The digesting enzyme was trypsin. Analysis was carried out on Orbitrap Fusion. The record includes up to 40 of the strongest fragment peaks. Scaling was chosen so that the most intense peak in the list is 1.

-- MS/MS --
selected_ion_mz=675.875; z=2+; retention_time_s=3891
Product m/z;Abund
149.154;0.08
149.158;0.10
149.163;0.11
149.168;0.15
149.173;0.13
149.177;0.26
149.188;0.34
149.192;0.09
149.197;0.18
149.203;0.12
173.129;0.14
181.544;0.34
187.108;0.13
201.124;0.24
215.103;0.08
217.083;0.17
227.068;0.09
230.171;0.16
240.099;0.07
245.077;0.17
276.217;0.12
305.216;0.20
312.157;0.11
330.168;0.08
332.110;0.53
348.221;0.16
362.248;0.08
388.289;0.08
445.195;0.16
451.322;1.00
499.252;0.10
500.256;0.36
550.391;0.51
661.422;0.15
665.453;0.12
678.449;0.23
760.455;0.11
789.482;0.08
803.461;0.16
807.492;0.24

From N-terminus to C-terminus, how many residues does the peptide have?
The peptide has 9 residues.

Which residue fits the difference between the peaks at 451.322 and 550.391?
Between the peaks lies a gap of 99.069, matching valine (V), for which the residue mass is 99.068.

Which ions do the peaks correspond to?
- 173.129: a2
- 201.124: b2
- 305.216: whole tag
- 312.157: b3-H2O
- 330.168: b3
- 332.110: int SED
- 445.195: b4
- 451.322: y1
- 550.391: y2
- 661.422: y3-NH3
- 678.449: y3
- 789.482: y4-H2O
- 807.492: y4

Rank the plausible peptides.
1. LSEDVEQVK(tmtpro): high

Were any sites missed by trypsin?
Missed sites: 0.

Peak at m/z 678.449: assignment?
The ion y3 gives the peak at m/z 678.449; it corresponds to the last 3 residues (QVK), charge 1+.